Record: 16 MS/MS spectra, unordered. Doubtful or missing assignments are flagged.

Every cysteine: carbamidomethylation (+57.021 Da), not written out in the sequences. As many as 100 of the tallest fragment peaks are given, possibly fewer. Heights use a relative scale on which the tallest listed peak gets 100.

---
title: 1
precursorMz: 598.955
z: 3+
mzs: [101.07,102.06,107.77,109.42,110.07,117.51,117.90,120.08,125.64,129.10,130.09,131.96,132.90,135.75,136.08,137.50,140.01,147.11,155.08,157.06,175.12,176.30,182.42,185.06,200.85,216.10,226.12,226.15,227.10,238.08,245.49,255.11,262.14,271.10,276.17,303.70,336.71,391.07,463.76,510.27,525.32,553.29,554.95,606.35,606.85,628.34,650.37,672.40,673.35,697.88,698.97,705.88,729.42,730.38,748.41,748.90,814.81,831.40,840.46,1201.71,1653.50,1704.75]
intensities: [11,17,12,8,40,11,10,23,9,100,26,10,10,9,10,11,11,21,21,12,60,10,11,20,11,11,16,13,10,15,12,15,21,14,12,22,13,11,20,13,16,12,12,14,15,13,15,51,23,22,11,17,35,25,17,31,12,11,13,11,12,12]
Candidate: no confident match

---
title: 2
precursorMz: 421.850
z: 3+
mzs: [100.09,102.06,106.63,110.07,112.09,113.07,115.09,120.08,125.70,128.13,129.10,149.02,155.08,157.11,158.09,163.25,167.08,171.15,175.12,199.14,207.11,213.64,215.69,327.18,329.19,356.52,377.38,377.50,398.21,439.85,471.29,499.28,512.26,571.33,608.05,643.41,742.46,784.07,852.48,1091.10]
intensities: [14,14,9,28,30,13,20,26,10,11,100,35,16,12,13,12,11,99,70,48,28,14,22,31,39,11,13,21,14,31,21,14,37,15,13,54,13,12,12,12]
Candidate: no reliable match

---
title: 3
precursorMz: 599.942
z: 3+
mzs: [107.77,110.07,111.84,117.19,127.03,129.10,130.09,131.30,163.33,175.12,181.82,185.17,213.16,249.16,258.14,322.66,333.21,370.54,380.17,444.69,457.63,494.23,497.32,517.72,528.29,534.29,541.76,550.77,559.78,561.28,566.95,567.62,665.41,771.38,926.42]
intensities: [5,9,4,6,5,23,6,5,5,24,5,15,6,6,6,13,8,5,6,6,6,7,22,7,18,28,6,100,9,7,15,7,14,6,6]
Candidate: unidentified

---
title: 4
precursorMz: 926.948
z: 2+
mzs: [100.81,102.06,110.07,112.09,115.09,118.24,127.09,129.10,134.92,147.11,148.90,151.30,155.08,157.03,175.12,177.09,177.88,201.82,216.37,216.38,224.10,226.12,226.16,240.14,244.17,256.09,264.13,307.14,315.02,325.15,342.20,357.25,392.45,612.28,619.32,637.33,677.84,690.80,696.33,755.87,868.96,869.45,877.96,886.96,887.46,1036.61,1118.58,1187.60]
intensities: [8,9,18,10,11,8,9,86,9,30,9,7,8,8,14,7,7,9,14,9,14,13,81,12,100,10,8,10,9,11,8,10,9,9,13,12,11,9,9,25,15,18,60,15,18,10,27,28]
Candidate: unidentified

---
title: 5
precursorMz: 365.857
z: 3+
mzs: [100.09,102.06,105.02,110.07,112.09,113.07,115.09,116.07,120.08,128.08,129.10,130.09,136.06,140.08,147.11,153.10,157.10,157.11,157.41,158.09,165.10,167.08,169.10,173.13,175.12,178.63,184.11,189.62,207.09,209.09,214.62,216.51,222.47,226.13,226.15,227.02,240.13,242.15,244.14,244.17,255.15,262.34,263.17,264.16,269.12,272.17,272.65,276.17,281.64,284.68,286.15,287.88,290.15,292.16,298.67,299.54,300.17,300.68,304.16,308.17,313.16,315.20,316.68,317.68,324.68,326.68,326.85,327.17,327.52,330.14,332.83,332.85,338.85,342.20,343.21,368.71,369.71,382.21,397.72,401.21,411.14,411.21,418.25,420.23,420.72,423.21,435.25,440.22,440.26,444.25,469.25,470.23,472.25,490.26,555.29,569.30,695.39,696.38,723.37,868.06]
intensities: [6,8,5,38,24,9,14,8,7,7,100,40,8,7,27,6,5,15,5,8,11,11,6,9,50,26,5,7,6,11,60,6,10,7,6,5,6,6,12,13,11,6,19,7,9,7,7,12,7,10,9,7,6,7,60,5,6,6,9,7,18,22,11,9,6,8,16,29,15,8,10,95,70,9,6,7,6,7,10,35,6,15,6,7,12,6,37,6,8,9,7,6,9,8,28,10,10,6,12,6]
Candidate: no peptide assigned

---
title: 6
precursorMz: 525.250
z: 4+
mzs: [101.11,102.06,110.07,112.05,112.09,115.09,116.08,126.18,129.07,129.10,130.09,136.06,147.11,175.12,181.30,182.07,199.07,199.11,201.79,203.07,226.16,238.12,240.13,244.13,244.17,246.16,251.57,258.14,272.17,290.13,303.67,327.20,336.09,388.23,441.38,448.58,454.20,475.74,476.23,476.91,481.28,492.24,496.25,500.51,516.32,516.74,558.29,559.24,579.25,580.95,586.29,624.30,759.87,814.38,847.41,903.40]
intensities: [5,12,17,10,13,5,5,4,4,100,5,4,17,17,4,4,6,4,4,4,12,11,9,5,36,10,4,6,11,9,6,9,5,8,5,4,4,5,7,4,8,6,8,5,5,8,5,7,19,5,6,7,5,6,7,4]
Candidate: no peptide assigned

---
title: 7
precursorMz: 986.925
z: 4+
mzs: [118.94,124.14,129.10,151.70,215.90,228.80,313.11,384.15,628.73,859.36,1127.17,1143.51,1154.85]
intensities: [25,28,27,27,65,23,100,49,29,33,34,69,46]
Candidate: no reliable match

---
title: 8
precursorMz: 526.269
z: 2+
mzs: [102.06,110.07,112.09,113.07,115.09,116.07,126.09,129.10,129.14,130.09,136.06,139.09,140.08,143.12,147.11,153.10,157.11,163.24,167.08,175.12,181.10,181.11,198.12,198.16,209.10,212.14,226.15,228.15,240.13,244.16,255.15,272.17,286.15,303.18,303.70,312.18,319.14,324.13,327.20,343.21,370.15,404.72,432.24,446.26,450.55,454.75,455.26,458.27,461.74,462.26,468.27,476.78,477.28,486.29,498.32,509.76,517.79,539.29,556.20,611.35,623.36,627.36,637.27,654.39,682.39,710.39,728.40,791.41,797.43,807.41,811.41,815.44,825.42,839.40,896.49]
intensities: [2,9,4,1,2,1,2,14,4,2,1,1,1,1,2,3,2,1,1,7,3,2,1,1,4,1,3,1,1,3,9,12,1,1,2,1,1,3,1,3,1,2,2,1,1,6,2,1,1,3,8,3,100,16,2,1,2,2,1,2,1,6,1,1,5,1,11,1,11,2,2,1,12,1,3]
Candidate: unidentified

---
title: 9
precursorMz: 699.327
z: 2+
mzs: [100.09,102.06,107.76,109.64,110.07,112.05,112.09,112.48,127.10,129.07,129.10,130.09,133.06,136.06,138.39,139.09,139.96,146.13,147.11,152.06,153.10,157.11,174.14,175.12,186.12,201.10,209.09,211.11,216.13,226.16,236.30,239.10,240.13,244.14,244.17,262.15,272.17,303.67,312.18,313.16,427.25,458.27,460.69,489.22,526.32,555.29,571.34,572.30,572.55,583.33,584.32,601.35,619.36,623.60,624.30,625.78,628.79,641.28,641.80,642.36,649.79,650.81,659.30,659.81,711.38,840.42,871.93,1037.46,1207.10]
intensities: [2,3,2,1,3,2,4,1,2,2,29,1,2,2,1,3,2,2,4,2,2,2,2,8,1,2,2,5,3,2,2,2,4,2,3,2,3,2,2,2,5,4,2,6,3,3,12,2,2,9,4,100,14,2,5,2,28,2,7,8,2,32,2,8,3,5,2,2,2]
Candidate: no peptide assigned

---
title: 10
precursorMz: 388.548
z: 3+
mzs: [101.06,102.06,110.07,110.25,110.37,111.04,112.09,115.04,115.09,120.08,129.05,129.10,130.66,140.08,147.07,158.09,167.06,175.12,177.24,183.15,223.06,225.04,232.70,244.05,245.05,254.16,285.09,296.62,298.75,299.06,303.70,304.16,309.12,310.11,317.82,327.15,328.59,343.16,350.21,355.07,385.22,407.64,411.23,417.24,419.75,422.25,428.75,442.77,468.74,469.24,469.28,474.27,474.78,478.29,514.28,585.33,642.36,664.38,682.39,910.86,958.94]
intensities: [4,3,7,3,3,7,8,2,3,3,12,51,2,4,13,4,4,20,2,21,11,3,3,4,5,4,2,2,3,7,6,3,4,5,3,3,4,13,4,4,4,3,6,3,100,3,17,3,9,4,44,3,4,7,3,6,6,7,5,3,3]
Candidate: KVPRVS(ph)LER
Conf.: firm, 99%
Source protein: Transcription intermediary factor 1-beta (TRIM28, Q13263)
Stretches of unproven order: K1-V2, P3-S6
Assigned peaks: immonium E 102.06 | immonium R-NH3 112.09 | y1-NH3 158.09 | y1 175.12 | y2 304.16 | y3 417.24 | y7-H3PO4++ 419.75 | y7++ 468.74 | y7++ iso1 469.24 | y8-H3PO4++ 469.28 | y5-H3PO4 585.33

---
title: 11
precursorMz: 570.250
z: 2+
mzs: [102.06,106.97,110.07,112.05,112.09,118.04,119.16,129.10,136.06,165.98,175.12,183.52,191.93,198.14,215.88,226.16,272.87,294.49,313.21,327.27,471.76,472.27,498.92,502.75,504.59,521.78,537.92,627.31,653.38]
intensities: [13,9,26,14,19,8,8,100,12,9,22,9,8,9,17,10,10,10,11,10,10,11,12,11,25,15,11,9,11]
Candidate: unidentified

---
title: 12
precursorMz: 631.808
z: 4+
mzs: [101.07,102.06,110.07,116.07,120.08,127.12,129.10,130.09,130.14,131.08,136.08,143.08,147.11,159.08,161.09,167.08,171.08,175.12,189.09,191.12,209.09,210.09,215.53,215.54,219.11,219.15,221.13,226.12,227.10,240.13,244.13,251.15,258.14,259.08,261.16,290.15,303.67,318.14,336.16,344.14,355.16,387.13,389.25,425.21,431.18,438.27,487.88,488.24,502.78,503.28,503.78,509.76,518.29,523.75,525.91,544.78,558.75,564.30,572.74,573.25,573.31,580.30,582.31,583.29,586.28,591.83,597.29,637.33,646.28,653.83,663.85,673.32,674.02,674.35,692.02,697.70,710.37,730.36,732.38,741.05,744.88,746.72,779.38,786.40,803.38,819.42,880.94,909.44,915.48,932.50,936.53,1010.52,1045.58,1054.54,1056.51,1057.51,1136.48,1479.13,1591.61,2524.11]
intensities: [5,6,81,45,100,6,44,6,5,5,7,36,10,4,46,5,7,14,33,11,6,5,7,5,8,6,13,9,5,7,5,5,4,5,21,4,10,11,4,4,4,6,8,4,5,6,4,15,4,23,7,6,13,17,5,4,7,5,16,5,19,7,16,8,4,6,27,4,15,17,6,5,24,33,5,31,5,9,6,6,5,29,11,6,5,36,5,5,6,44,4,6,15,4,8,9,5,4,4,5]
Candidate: STFAGS(ph)PERESIHILSVDEKNK
Conf.: fair, 75%
Alternative assignments: STFAGSPERES(ph)IHILSVDEKNK, speculative, 20%
The doubt is over which residue is modified.
Source protein: CWF19-like protein 2 (CWF19L2, Q2TBE0)
Assigned peaks (first sequence): immonium E 102.06 | immonium H 110.07 | immonium F 120.08 | y1-H2O 129.10 | y1-NH3 130.09 | y2++ 131.08 | y1 147.11 | a2 161.09 | b2-H2O 171.08 | b2 189.09 | y2-NH3 244.13 | y2 261.16 | b3-H2O 318.14 | b3 336.16 | internal VDE 344.14 | y3 389.25 | internal SVDE 431.18 | y4 518.29 | y10++ 591.83 | y19+++ 730.36 | y20+++ 779.38 | y7 819.42 | y8-NH3 915.48 | y8 932.50 | y18-H3PO4++ 1010.52 | y9 1045.58

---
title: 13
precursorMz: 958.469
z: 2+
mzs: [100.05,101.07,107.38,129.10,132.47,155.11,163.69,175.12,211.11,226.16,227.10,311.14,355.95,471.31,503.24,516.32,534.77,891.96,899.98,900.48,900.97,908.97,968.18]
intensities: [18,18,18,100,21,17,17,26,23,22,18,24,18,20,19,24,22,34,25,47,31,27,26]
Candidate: no peptide assigned

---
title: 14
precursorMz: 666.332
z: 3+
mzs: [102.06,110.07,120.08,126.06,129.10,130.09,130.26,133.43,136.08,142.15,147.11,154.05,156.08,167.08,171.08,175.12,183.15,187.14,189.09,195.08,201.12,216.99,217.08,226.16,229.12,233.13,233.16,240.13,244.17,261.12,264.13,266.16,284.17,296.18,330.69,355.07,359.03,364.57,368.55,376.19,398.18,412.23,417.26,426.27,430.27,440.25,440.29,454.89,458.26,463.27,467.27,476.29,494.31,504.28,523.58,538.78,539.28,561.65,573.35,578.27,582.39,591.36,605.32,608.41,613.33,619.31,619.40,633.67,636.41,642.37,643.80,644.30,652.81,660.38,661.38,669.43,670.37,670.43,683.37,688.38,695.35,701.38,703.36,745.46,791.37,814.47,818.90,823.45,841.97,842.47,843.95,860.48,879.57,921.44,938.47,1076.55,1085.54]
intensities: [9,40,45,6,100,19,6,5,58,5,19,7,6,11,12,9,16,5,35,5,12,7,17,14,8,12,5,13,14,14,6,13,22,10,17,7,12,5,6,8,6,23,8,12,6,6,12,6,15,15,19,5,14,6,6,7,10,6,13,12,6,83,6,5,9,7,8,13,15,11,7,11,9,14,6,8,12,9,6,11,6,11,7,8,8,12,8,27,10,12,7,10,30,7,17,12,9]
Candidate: SEKLKDLFDYS(ph)PPLHK
Conf.: firm, 99%
Source protein: Bcl-2-associated transcription factor 1 (BCLAF1, Q9NYF8)
Stretches of unproven order: S1-E2, K3-L4, K5-D6, F8-D9, Y10-S11, P13-L14
Assigned peaks: immonium E 102.06 | immonium H 110.07 | immonium F 120.08 | y1-H2O 129.10 | y1-NH3 130.09 | immonium Y 136.08 | y1 147.11 | a2 189.09 | internal DL-CO 201.12 | b2 217.08 | internal DL 229.12 | y2-H2O 266.16 | y2 284.17 | y5++ 296.18 | y6-H3PO4++ 330.69 | internal DLF 376.19 | y7-H3PO4++ 412.23 | a4 430.27 | b4-H2O 440.25 | b4 458.26 | y4-H2O 476.29 | y4 494.31 | internal KDLF 504.28 | b9++ 538.78 | y5 591.36 | precursor-H3PO4+++ 633.67 | y6-H3PO4 660.38 | y6-H3PO4 iso1 661.38 | b6-H2O 683.37 | b6 701.38 | b12-H3PO4++ 703.36 | b7 814.47 | y7-H3PO4 823.45 | y14-H3PO4++ 841.97 | y14-H3PO4++ iso1 842.47 | y8-H3PO4 938.47 | y9-H3PO4 1085.54

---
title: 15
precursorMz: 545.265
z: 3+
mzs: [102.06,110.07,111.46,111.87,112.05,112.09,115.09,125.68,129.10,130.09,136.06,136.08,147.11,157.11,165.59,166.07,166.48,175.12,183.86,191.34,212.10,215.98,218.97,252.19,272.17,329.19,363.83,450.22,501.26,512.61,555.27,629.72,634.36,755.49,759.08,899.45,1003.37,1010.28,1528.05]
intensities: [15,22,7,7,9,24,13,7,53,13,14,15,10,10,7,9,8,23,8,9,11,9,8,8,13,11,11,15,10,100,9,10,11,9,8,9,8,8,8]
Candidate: unidentified

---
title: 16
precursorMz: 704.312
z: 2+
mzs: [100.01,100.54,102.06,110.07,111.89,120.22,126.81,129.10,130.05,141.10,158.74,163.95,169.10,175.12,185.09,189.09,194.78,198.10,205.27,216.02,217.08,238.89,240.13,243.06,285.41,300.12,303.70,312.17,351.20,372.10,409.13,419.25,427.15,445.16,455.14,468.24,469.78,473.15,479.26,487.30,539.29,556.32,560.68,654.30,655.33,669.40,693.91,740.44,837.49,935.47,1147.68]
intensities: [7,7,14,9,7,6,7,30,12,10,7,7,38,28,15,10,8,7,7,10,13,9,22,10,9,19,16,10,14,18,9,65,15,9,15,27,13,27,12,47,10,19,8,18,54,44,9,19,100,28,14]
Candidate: unidentified

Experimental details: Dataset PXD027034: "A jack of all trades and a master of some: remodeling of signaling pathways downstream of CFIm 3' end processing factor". The sample originates from Homo sapiens. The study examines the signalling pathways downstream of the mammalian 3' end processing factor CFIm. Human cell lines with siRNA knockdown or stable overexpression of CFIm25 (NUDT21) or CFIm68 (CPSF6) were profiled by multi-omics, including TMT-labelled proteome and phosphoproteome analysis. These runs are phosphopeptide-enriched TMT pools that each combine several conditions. Source instrument: Q Exactive HF.